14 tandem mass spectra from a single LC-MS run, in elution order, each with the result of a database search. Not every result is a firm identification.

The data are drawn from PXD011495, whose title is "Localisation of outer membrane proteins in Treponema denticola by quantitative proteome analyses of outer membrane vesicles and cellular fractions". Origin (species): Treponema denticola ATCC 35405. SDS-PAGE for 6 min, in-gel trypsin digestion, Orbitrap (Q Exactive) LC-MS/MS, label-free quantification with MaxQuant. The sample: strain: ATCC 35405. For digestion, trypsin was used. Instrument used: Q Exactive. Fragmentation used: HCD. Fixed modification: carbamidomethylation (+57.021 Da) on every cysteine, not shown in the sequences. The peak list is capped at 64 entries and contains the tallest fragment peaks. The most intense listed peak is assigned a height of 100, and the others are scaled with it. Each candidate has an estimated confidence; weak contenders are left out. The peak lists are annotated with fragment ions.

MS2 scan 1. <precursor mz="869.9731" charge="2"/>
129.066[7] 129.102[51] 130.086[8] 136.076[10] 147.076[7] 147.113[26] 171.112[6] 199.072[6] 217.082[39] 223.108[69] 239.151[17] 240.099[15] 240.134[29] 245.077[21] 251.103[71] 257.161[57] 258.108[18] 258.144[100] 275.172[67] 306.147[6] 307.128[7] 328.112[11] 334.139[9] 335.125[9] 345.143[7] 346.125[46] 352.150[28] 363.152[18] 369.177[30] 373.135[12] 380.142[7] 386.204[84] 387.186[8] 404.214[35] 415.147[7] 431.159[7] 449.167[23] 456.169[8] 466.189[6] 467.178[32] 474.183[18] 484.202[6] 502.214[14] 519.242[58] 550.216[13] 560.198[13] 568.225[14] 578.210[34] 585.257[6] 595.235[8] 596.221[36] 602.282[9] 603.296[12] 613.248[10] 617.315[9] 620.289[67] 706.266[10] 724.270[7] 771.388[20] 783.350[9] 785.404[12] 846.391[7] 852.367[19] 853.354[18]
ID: not identified
Measured neutral mass: 1737.932 Da

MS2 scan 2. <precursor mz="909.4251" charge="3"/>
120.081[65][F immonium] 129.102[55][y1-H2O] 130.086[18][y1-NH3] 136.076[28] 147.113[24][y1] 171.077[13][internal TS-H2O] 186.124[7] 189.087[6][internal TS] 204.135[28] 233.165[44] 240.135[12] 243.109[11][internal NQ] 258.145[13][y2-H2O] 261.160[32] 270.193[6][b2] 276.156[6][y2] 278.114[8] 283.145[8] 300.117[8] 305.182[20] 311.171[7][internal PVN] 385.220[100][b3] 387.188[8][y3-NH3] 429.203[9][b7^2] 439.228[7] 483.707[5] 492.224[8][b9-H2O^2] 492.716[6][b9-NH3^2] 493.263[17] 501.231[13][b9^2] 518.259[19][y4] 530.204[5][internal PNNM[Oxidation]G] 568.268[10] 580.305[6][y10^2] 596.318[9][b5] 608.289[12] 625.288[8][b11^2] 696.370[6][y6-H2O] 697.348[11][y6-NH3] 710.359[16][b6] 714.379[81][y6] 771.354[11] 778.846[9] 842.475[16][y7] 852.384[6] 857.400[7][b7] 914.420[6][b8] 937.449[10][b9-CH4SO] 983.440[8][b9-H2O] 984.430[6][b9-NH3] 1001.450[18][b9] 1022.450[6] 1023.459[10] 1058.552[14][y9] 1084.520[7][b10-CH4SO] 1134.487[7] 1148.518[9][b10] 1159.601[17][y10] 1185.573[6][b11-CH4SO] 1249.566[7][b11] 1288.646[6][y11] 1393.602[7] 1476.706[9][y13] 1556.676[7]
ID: RIDPNNM[Oxidation]GSFTSTETSEKPVNQEK via the M+1 peak, very likely, 90%
Calculated mass: 2724.2661 Da | Protein: Probable endolytic peptidoglycan transglycosylase RlpA (rlpA, Q73L35) | Measured neutral mass: 2725.253 Da (M+1 peak)

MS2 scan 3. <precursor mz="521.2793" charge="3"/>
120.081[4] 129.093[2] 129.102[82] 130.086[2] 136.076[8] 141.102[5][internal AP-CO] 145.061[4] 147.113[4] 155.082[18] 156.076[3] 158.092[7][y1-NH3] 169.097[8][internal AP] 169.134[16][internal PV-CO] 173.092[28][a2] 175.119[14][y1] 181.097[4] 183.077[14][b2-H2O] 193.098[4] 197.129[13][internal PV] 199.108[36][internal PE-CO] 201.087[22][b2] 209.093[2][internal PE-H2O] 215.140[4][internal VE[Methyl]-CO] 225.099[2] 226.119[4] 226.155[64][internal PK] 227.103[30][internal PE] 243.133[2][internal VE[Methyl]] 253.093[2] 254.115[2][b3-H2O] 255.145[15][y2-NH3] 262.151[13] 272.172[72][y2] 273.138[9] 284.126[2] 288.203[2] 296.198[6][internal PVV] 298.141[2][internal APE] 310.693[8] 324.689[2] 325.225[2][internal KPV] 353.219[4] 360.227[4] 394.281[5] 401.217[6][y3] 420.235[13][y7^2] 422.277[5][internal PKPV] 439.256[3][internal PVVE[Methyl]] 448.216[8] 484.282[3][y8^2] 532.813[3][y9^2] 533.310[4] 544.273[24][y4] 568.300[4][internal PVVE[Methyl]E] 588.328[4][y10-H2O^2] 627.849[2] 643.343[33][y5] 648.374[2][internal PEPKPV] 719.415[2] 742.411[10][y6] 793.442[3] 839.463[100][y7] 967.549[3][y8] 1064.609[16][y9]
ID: EAAPEPKPVVE[Methyl]EPR, very likely, 90%
Calculated mass: 1560.8148 Da | Protein: LysM domain protein (TDE_0018, Q73RR7) | Measured neutral mass: 1560.816 Da

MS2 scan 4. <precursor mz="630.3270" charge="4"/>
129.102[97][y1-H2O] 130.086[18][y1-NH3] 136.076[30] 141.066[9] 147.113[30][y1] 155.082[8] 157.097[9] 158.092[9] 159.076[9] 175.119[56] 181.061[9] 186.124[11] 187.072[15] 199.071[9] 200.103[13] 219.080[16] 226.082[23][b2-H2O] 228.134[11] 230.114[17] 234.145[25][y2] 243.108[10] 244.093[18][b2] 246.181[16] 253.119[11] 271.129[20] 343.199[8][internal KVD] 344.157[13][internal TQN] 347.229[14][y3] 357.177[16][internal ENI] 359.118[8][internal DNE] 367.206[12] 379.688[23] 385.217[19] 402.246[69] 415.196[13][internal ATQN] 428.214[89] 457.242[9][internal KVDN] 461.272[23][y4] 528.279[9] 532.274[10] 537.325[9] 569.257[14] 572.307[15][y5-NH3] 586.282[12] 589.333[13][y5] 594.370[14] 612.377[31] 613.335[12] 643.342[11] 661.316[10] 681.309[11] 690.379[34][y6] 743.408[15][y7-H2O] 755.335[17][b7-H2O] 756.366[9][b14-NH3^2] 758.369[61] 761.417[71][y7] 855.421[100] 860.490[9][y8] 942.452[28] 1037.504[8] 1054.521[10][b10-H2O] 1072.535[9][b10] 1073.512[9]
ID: ENTGKENISVKVDNEVATQNLSK via the M+1 peak, very likely, 90%
Calculated mass: 2516.2718 Da | Protein: UPF0033 domain-containing protein (TDE_0677, Q73PW8) | Measured neutral mass: 2517.279 Da (M+1 peak)

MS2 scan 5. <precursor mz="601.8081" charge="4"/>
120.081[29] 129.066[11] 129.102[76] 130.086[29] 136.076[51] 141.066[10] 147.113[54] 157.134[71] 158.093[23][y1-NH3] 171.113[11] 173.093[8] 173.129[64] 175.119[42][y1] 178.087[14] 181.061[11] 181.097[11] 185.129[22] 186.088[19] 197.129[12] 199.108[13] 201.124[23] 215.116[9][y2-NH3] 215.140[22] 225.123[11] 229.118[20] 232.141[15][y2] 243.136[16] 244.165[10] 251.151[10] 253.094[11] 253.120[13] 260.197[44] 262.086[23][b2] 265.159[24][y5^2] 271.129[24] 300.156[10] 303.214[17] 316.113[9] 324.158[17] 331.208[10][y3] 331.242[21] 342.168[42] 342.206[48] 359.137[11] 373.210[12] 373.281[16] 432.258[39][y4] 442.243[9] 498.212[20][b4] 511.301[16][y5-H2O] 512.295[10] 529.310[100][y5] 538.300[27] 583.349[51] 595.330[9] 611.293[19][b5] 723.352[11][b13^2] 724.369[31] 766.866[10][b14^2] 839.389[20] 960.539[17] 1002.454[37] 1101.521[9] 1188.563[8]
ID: NM[Oxidation]VHIILNNGAHDSVGGQPTVGR via the M+2 peak, near certain, 98%
Calculated mass: 2401.1921 Da | Protein: Phosphonopyruvate decarboxylase, putative (TDE_1414, Q73MU3) | Measured neutral mass: 2403.203 Da (M+2 peak)

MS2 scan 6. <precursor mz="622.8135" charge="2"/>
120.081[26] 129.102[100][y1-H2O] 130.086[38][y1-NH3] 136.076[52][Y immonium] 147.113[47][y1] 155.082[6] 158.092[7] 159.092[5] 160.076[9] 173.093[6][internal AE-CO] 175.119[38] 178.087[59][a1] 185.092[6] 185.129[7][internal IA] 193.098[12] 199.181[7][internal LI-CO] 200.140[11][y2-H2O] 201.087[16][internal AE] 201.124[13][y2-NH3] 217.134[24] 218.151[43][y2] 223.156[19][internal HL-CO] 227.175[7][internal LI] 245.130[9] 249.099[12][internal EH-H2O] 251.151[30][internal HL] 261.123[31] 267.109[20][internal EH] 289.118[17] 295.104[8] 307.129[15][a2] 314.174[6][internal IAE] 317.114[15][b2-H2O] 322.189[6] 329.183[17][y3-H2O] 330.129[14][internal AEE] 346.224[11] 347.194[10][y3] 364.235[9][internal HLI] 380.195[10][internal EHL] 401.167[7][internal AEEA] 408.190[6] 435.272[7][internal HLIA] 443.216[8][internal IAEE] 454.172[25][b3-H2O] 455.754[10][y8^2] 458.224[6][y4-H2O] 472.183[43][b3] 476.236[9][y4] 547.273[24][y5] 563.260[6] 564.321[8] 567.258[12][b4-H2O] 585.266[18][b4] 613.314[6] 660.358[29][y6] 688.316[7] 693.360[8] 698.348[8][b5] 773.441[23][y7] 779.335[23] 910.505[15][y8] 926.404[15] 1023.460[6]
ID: [Acetyl]-YEHLIAEEAK, very likely, 85%
Calculated mass: 1243.6085 Da | Protein: Oligopeptide/dipeptide ABC transporter, periplasmic peptide-binding protein, putative (TDE_0985, Q73P15) | Measured neutral mass: 1243.612 Da

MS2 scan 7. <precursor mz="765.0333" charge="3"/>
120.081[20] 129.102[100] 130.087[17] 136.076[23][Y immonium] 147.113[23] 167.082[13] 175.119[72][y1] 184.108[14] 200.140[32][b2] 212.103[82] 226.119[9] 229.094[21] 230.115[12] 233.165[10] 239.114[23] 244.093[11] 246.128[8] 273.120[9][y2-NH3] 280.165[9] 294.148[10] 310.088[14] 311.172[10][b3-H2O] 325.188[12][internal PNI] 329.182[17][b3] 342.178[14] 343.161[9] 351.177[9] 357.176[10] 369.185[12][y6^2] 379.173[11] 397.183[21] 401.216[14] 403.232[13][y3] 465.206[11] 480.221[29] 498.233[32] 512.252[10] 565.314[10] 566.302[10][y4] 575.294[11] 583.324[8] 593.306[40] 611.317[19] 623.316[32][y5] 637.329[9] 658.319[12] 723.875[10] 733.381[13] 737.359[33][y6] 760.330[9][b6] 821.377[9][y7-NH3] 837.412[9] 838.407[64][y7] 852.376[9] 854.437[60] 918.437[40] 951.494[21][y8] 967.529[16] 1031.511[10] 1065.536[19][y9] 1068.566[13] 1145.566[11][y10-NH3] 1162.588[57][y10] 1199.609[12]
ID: AKEW[Oxidation]NDAATQPNITNGYIDR, likely, 70%
Measured neutral mass: 2292.078 Da

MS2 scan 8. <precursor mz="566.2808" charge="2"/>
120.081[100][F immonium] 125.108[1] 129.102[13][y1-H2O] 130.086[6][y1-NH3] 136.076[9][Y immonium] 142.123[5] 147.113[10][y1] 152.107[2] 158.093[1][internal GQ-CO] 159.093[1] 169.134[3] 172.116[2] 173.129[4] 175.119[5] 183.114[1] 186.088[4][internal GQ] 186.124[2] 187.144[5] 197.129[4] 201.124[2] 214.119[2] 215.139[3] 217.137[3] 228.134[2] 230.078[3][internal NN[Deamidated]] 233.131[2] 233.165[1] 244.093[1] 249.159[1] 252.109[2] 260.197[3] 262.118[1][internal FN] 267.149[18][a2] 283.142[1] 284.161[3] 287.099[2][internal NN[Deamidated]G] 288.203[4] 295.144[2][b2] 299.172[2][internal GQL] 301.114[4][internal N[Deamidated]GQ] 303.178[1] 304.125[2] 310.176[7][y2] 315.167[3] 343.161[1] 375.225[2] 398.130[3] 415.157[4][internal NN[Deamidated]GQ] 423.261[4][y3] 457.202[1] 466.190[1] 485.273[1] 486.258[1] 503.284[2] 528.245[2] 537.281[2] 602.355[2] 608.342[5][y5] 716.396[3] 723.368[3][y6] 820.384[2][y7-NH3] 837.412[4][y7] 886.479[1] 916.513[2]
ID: FFNN[Deamidated]GQLYK, very likely, 90%
Calculated mass: 1130.5397 Da | Protein: Oligopeptide/dipeptide ABC transporter, periplasmic peptide-binding protein, putative (TDE_0985, Q73P15) | Measured neutral mass: 1130.547 Da

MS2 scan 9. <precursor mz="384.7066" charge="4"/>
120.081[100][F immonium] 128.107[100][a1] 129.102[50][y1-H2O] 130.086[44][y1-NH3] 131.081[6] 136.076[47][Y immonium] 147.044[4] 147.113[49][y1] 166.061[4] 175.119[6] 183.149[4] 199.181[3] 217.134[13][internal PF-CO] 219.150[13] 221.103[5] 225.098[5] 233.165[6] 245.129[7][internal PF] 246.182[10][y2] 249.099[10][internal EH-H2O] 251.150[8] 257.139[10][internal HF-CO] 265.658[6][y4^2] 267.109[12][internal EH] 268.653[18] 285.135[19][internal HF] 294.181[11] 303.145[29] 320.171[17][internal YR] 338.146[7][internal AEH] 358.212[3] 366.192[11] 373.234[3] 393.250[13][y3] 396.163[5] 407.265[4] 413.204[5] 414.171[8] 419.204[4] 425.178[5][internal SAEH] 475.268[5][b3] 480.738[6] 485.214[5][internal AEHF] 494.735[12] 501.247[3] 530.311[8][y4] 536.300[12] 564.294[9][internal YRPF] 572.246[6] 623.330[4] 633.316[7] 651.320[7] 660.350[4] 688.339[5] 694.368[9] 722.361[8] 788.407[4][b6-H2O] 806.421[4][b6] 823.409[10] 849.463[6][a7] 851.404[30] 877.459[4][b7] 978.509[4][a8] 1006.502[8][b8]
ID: [Acetyl]-LYRPFSAEHFVK, very likely, 85%
Calculated mass: 1534.7932 Da | Protein: Pyruvate ferredoxin/flavodoxin oxidoreductase family protein (TDE_0665, Q73PY0) | Measured neutral mass: 1534.797 Da

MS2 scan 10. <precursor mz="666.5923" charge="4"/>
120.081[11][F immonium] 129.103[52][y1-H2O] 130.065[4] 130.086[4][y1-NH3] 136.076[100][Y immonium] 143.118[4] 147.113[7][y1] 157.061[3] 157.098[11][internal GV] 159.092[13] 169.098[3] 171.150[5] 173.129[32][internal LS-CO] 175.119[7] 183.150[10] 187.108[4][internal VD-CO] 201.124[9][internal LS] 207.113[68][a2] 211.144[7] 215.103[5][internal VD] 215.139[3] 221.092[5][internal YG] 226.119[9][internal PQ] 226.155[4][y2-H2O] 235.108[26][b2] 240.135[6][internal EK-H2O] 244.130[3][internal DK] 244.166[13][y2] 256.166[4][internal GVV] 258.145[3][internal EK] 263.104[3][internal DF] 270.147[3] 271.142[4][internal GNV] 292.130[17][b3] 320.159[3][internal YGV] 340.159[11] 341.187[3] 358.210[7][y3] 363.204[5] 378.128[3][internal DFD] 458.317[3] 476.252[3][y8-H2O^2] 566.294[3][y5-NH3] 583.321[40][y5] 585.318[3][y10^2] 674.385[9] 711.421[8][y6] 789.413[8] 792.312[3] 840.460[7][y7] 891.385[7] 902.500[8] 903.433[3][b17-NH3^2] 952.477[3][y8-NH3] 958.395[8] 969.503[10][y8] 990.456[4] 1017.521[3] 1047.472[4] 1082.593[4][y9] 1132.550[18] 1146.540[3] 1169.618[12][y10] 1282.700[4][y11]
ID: AYGVVDFDDKGNVLSIEEKPQNPK via the M+1 peak, near certain, 98%
Calculated mass: 2661.3286 Da | Protein: Glucose-1-phosphate thymidylyltransferase (rfbA, Q73MR7) | Measured neutral mass: 2662.340 Da (M+1 peak)

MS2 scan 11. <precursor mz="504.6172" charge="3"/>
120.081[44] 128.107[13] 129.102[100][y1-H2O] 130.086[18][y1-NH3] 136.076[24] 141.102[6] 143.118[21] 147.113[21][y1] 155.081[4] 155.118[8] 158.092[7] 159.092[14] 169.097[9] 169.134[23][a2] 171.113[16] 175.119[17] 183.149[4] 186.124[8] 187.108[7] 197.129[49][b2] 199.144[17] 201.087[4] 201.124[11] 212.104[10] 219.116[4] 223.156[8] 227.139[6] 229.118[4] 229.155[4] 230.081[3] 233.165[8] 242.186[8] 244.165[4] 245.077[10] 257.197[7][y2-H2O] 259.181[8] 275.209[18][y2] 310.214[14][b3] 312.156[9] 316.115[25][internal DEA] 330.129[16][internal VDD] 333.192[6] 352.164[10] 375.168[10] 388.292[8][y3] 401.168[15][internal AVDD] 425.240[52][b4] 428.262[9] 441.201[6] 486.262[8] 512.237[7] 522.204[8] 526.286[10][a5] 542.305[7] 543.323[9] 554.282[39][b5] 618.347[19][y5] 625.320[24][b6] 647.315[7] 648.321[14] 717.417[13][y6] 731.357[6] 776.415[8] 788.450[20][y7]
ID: [Delta:H(2)C(2)]-LGLDEAVAVDDIKK, very likely, 90%
Calculated mass: 1510.8243 Da | Protein: Pyridine nucleotide-disulphide oxidoreductase family protein (TDE_2167, Q73KQ0) | Measured neutral mass: 1510.830 Da

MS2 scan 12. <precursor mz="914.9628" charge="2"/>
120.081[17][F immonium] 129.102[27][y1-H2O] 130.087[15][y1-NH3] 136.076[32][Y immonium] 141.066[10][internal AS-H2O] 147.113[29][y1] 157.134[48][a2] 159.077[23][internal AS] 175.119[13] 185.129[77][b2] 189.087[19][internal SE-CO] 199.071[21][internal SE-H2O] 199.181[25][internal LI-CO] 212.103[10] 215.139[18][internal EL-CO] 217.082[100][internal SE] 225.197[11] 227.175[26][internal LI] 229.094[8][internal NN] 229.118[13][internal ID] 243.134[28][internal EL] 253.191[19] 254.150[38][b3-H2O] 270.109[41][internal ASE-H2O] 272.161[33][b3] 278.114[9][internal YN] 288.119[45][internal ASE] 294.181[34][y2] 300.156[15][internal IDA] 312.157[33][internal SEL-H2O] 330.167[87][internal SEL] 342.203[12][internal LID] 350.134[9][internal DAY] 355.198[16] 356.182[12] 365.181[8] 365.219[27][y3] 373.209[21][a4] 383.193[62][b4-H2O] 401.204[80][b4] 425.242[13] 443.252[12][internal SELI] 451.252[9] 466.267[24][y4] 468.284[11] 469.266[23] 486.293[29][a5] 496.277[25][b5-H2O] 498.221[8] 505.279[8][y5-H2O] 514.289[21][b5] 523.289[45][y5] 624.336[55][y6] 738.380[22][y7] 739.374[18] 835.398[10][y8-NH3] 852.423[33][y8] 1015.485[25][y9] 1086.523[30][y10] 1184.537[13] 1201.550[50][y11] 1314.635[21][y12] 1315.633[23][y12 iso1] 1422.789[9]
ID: LASELIDAYNNTGTAFK via the M+1 peak, near certain, 99%
Calculated mass: 1826.9050 Da | Protein: Small ribosomal subunit protein uS7 (rpsG, Q73NV4) | Measured neutral mass: 1827.911 Da (M+1 peak)

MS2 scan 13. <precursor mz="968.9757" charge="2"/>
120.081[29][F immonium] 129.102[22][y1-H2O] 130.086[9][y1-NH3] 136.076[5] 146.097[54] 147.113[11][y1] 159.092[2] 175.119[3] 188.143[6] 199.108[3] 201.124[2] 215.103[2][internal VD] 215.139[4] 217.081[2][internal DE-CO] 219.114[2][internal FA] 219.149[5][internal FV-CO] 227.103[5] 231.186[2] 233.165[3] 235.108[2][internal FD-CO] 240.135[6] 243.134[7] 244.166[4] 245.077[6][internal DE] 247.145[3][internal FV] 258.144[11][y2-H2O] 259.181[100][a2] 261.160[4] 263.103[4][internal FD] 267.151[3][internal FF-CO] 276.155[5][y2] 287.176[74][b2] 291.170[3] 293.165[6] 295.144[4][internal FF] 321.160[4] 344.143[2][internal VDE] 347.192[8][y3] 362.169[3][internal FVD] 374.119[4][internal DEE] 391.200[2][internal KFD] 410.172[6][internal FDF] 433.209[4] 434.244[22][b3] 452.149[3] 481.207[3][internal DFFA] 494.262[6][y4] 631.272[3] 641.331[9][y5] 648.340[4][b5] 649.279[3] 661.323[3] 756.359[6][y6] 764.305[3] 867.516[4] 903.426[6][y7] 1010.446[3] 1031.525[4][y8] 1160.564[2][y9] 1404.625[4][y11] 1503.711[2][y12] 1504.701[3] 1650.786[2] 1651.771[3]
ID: [Delta:H(2)C(2)]-LFFVDEEKFDFFAEK, very likely, 90%
Calculated mass: 1935.9295 Da | Protein: Long-chain-fatty-acid--CoA ligase, putative (TDE_0942, Q73P57) | Measured neutral mass: 1935.937 Da

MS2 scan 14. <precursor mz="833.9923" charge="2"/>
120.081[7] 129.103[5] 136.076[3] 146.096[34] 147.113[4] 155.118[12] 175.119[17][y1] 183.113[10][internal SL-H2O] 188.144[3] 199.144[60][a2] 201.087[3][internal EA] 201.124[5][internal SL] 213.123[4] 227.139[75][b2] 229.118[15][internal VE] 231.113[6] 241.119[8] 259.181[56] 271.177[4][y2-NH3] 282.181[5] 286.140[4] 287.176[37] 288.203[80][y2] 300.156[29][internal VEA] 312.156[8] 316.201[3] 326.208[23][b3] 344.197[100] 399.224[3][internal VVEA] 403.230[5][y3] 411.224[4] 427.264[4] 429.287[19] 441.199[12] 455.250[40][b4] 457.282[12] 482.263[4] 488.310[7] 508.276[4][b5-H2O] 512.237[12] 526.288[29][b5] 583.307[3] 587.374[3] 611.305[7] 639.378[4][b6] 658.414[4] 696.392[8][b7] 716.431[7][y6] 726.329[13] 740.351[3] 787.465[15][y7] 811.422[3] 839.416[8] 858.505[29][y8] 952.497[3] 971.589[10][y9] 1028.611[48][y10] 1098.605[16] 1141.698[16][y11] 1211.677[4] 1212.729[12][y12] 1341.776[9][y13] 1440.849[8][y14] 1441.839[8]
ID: [Delta:H(2)C(2)]-TVVEAIGIAASLIDLR, very likely, 90%
Calculated mass: 1665.9665 Da | Protein: glutamate formimidoyltransferase (TDE_0296, Q73QZ7) | Measured neutral mass: 1665.970 Da